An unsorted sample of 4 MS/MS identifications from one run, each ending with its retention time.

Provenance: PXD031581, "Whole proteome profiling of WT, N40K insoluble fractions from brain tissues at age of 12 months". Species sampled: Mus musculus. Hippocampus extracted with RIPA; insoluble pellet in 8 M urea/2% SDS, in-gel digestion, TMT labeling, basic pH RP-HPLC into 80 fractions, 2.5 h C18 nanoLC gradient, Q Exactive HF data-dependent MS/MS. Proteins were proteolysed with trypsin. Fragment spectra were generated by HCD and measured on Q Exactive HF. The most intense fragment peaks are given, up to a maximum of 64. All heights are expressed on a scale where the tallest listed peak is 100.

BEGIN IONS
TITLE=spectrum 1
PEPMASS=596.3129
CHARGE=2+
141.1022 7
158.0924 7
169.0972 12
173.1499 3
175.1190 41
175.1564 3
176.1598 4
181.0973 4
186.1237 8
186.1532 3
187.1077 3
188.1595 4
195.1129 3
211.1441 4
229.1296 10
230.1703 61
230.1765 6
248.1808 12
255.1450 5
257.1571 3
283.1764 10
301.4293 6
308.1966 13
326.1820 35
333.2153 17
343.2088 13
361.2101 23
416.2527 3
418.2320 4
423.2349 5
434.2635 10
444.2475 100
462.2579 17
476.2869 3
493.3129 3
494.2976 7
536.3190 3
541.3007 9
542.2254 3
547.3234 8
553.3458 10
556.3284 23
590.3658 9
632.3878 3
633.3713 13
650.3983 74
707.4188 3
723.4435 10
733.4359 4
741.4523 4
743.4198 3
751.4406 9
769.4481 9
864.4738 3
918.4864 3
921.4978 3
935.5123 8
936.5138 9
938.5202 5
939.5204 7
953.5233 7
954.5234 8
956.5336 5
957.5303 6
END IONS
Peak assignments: int. PA-CO (141.1022); y1-NH3 (158.0924); int. PA (169.0972); y1 (175.1190); int. PP (195.1129); int. PL (211.1441); y2-NH3 (229.1296); cleaved tag (230.1703); int. PPL (308.1966); y3-NH3 (326.1820); a1 (333.2153); y3 (343.2088); b1 (361.2101); b2-H3PO4 (444.2475); int. PPLPA (476.2869); y5-NH3 (536.3190); b3-H3PO4 (541.3007); b2 (542.2254); p-H3PO4^2+ (547.3234); y5 (553.3458); y6-NH3 (633.3713); y6 (650.3983); y7-H3PO4 (733.4359); b5-H3PO4 (751.4406)
Sequence: (tmt)-MT(ph)PPLPAR - 99%
Retention time: 48.9 min

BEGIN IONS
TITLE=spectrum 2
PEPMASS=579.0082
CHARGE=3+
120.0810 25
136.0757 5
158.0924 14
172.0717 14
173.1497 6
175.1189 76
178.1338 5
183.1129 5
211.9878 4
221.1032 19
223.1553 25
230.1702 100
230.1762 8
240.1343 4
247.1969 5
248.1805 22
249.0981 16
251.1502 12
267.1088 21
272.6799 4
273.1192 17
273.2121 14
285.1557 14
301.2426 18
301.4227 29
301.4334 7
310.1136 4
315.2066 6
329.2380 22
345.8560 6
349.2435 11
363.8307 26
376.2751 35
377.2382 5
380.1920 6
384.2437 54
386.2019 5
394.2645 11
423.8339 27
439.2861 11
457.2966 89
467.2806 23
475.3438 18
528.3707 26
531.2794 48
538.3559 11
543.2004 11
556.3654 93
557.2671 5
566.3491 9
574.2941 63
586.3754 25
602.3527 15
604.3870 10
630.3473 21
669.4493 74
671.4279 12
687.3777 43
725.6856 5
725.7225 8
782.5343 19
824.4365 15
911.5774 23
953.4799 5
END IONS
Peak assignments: y1-NH3 (158.0924); int. GN (172.0717); y1 (175.1189); int. HI-CO (223.1553); cleaved tag (230.1702); int. EH-H2O (249.0981); int. HI (251.1502); int. EH (267.1088); y2-NH3 (273.1192); int. IGN (285.1557); a1 (301.2426); b1 (329.2380); int. IEH (380.1920); y3-NH3 (386.2019); b2-H2O (439.2861); b2 (457.2966); a3 (528.3707); b3-H2O (538.3559); b3 (556.3654); y5-NH3 (557.2671); y5 (574.2941); b4 (669.4493); y6 (687.3777); b5 (782.5343); y7 (824.4365); b6 (911.5774); y8 (953.4799)
Sequence: (tmt)-VQVLIEHIGNLDR - 99%
Retention time: 90.0 min

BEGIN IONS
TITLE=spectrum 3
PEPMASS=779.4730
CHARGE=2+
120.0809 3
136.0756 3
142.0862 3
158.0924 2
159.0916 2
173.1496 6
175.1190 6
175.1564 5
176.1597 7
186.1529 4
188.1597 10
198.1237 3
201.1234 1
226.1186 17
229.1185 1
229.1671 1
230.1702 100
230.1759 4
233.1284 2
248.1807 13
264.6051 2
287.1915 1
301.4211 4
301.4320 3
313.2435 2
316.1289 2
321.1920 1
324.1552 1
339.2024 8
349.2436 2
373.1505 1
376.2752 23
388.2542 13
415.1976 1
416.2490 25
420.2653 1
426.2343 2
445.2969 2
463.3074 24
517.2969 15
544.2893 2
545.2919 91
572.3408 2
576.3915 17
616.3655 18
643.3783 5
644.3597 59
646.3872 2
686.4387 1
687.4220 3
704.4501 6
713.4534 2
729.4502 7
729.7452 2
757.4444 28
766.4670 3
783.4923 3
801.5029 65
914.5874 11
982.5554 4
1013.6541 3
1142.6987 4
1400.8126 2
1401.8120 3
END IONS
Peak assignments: W immonium (159.0916); int. PQ-CO (198.1237); int. LS (201.1234); int. PQ (226.1186); int. EV (229.1185); cleaved tag (230.1702); int. LPQ (339.2024); y1 (376.2752); a1 (388.2542); b1 (416.2490); int. PQLS (426.2343); y2-H2O (445.2969); y2 (463.3074); a2 (517.2969); b2 (545.2919); y3 (576.3915); a3 (616.3655); b3 (644.3597); y4-H2O (686.4387); y4-NH3 (687.4220); y4 (704.4501); a4 (729.4502); b4 (757.4444); y5-H2O (783.4923); y5 (801.5029); y6 (914.5874); b6 (982.5554); y7 (1013.6541); y8 (1142.6987)
Sequence: (tmt)-WEVLPQLSK(tmt) - 99%
Retention time: 89.7 min

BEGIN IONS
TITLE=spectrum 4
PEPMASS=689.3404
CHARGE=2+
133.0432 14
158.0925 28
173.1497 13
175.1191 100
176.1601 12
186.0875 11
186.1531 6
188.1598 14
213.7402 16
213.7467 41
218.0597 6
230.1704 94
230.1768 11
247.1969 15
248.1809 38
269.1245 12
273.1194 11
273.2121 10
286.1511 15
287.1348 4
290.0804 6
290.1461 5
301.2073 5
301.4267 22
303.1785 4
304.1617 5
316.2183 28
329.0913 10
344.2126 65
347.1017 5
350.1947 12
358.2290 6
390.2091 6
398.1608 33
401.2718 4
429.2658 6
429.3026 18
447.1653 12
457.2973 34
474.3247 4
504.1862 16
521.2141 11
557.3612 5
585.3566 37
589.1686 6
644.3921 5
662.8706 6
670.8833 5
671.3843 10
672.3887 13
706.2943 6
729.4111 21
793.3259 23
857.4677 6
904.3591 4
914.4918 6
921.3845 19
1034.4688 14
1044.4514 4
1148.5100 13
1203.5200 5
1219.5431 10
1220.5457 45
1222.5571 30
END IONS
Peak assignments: C(cam) immonium (133.0432); y1-NH3 (158.0925); y1 (175.1191); int. GQ (186.0875); int. GC(cam) (218.0597); cleaved tag (230.1704); int. QSG (273.1194); y2-H2O (286.1511); y2-NH3 (287.1348); int. C(cam)E (290.0804); y2 (304.1617); a1 (316.2183); int. GC(cam)E-H2O (329.0913); b1 (344.2126); int. GC(cam)E (347.1017); a2 (429.3026); y3-NH3 (447.1653); b2 (457.2973); y4-NH3 (504.1862); y4 (521.2141); a3 (557.3612); b3 (585.3566); a4 (644.3921); b4 (672.3887); y6 (706.2943); b5 (729.4111); y7 (793.3259); b6 (857.4677); y8-NH3 (904.3591); b7 (914.4918); y8 (921.3845); y9 (1034.4688)
Sequence: (tmt)-NLQSGQGC(cam)ER - 99%
Retention time: 16.6 min